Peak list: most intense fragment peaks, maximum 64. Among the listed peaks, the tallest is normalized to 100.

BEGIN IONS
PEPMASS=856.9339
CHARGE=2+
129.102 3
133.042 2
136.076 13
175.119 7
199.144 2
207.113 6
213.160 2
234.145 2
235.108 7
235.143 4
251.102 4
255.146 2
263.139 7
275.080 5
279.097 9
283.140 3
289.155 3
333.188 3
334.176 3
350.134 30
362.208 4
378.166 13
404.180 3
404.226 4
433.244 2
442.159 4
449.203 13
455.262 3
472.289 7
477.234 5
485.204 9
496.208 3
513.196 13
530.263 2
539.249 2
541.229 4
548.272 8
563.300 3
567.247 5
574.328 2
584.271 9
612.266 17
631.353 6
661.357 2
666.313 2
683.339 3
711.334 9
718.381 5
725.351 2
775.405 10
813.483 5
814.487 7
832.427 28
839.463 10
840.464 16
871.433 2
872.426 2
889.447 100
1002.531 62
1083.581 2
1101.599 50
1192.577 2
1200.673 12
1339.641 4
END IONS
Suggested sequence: AYDYVVIGGGSGGIASAR (99%)
Protein's organism: Nematostella vectensis
Observed mass: 1711.853 Da
Order not shown by the fragments: A1-Y2, G13-I14, S16-A17
Peak annotations: 136.076 = imm. Y | 175.119 = y(1) | 199.144 = int. VV | 207.113 = a(2) | 213.160 = int. VI | 235.108 = b(2) | 235.143 = int. YV-CO | 251.102 = int. YD-CO | 263.139 = int. YV | 279.097 = int. YD | 333.188 = y(3) | 350.134 = b(3) | 362.208 = int. YVV | 378.166 = int. DYV | 404.226 = y(4) | 442.159 = int. YDY | 477.234 = int. DYVV | 485.204 = a(4) | 513.196 = b(4) | 541.229 = int. YDYV | 574.328 = y(6) | 584.271 = a(5) | 612.266 = b(5) | 631.353 = y(7) | 683.339 = a(6) | 711.334 = b(6) | 718.381 = y(8) | 775.405 = y(9) | 832.427 = y(10) | 871.433 = y(11)-H2O | 872.426 = y(11)-NH3 | 889.447 = y(11) | 1002.531 = y(12) | 1083.581 = y(13)-H2O | 1101.599 = y(13) | 1200.673 = y(14)

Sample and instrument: The sample under study is from Nematostella vectensis. Digestion of the proteins employed trypsin. Instrument: Q Exactive. Multiply charged fragments may be listed at their singly charged m/z, since the data were charge-deconvoluted.